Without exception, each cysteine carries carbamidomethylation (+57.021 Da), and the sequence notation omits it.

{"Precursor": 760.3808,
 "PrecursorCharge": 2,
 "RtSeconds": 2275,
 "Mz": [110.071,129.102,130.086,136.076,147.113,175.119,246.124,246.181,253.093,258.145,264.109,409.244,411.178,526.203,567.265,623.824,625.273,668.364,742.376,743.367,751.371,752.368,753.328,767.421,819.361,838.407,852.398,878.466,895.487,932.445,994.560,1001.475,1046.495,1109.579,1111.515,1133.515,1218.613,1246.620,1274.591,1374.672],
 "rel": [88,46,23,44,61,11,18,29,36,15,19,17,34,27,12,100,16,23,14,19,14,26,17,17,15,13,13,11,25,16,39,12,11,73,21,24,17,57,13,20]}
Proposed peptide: SWHDVQVSTAYVK (99%)
Molecular formula: C69H102N18O21
Theoretical neutral mass: 1518.7467 Da
Error: +0.2 ppm
Share of listed intensity explained: 73%
Backbone bonds with an ion: 9 of 12
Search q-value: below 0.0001
Protein match: Tumor protein D54 (Tpd52l2, Q9CYZ2)
Species: Mus musculus
Peak assignments: 110.071 [immonium H], 129.102 [y1-H2O], 130.086 [y1-NH3], 136.076 [immonium Y], 147.113 [y1], 246.124 [a2], 246.181 [y2], 253.093 [internal-HD], 409.244 [y3], 411.178 [b3], 526.203 [b4], 623.824 [y11++], 625.273 [b5], 668.364 [y6], 751.371 [p-H2O++], 753.328 [b6], 767.421 [y7], 852.398 [b7], 878.466 [y8-NH3], 895.487 [y8], 994.560 [y9], 1109.579 [y10], 1111.515 [b10], 1274.591 [b11]

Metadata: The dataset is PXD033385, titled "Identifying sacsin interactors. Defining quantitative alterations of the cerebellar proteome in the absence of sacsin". The study's record names Homo sapiens and Mus musculus. Recorded for this sample: strain: C57BL/6; material: cerebellum; genotype: wild type; extract: whole tissue lysate (8 M urea); method: Orbitrap Exploris 480. The digestion used trypsin. Note that fragmentation was by HCD.